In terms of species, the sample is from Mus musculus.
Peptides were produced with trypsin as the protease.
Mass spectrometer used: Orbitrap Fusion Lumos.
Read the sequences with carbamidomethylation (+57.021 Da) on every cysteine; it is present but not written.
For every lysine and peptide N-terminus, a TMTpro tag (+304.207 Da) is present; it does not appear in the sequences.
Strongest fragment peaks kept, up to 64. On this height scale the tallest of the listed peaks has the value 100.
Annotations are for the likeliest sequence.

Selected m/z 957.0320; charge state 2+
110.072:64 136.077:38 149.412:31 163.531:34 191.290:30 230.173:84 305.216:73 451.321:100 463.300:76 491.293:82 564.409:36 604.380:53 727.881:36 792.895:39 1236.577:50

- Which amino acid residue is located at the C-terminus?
  K, lysine.

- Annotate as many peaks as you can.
  tag ion 305.216
y1 451.321
a1 463.300
b1 491.293
y2 564.409
b2 604.380
b7 1236.577

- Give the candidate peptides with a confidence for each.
  WIQDCNDLLK (99%)